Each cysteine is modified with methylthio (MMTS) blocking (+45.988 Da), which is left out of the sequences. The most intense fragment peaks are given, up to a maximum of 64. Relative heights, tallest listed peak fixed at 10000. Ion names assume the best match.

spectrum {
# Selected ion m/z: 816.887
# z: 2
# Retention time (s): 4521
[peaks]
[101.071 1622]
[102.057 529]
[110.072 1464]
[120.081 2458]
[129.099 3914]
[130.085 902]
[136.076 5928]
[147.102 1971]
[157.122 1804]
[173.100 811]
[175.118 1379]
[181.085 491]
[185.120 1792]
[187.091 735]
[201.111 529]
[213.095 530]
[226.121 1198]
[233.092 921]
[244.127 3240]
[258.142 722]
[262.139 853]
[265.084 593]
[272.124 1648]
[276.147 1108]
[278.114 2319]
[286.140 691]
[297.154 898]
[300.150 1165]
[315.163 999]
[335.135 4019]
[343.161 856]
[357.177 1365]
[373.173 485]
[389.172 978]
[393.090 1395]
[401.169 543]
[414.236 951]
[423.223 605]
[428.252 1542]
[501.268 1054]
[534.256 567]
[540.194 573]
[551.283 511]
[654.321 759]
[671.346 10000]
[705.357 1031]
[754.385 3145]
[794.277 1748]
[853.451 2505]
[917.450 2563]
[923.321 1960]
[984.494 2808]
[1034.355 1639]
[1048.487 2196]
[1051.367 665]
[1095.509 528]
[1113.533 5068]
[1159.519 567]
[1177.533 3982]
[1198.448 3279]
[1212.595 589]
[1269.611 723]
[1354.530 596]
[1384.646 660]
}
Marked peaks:
y1	175.118
DGV internal	272.124
GVE internal	286.140
ENV internal	343.161
b4	357.177
DGVE internal	401.169
y6-NH3	654.321
y6	671.346
y7-CH4SO	754.385
y8-CH4SO	853.451
y8	917.450
y9-CH4SO	984.494
y9	1048.487
y10-CH4SO	1113.533
y10-H2O	1159.519
y10	1177.533
y11-CH4SO	1212.595
y13-CH4SO	1384.646
First choice: LADGVEMVM[+15.9949]PGENVR
How sure: 98%
PTMs: oxidation on M9; Chemical formula: C67H113N19O24S2; Calculated monoisotopic mass: 1631.7647 Da; Matched intensity: 39%; Cleavages seen: 6 of 14; From protein: Elongation factor Tu (tuf, A8FKQ5); Protein positions: 349-363; Species: Campylobacter jejuni; Observed mass: 1631.759 Da; Order not shown by the fragments: L1-G4, V8-M9, P10-V14

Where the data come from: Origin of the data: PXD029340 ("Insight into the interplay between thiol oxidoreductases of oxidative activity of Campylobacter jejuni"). organism=Campylobacter jejuni subsp. jejuni 81116. Sample conditions: strain: 81116; genome: CP000814; material: cells; extract: periplasmic proteins (osmotic shock, TCA precipitation); medium: BHI with 5% fetal bovine serum; time: 16-18 h; setting: microaerobic, 37 °C. Protein cleavage by trypsin. Acquisition instrument: Q Exactive.